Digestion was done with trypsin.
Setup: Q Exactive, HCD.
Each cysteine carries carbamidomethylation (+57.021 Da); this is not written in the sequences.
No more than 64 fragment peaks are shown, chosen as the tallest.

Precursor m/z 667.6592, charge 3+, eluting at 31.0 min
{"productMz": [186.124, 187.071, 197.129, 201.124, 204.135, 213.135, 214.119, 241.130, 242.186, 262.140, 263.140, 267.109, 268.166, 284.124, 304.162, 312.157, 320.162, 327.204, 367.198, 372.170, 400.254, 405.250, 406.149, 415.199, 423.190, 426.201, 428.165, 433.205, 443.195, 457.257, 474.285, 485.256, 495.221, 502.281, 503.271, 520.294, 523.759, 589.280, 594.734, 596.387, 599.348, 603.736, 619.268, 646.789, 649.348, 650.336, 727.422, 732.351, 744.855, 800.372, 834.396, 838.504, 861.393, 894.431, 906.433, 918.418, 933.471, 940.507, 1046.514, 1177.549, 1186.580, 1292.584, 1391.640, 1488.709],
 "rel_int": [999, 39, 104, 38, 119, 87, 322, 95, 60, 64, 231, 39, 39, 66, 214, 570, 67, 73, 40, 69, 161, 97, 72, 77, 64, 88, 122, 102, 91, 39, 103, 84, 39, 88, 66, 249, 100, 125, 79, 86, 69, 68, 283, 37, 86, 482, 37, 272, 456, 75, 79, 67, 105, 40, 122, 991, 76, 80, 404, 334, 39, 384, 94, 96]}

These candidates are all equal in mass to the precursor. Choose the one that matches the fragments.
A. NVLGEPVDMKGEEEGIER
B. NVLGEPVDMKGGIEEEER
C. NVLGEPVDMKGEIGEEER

The peptide is NVLGEPVDMKGEIGEEER (C). b and y ions matched in the spectrum: 16 for A, 16 for B and 18 for C.

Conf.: 99%
Fragment assignments: 186.124 [a2] | 187.071 [int GE] | 197.129 [int PV] | 214.119 [b2] | 284.124 [int GEP] | 304.162 [y2] | 312.157 [int PVD] | 327.204 [b3] | 367.198 [b4-NH3] | 415.199 [y3-H2O] | 433.205 [y3] | 443.195 [int PVDM] | 523.759 [y9 2+] | 589.280 [y10 2+] | 619.268 [y5] | 646.789 [y11 2+] | 732.351 [y6] | 744.855 [y13 2+] | 800.372 [y14-H2O 2+] | 861.393 [y7] | 894.431 [y16 2+] | 918.418 [y8] | 1046.514 [y9] | 1177.549 [y10] | 1292.584 [y11] | 1391.640 [y12] | 1488.709 [y13]